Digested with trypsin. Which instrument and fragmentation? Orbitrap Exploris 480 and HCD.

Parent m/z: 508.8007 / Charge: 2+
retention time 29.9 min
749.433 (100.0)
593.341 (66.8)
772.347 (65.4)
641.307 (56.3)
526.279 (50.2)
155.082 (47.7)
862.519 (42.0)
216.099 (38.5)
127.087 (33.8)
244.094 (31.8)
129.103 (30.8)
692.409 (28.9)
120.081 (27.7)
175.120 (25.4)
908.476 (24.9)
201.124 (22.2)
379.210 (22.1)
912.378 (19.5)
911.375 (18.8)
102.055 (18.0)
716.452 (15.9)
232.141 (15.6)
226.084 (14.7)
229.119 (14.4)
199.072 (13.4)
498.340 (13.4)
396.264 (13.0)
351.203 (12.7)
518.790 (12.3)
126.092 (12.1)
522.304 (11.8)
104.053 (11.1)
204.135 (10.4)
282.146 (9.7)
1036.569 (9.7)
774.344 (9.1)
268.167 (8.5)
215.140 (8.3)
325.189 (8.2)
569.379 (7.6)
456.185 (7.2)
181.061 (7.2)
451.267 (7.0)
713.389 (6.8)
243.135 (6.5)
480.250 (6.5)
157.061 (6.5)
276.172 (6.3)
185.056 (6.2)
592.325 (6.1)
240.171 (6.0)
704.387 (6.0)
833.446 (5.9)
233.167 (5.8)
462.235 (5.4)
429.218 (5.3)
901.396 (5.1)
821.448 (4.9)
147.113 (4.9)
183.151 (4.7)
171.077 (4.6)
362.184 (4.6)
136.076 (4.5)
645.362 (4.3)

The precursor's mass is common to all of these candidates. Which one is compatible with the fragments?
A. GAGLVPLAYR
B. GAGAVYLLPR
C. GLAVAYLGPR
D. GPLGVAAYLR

Best fit: D
In terms of matched b and y ions, the counts are 2 for A, 2 for B, 1 for C and 10 for D.

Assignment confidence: 99%
Ion assignments: a(2) (127.087), Y immonium (136.076), b(2) (155.082), y(1) (175.120), a(3) (240.171), b(3) (268.167), b(4) (325.189), y(3) (451.267), y(4) (522.304), y(5) (593.341), y(6) (692.409), y(7) (749.433), y(8) (862.519)
Probable second peptide in the scan: VEIFKSEVIEFGK (3+, m/z 508.95): y(1) (147.113), y(2) (204.135), b(2) (229.119), y(3) (351.203), y(4) (480.250), y(7) (821.448), b(7) (833.446), y(8) (908.476), y(9) (1036.569)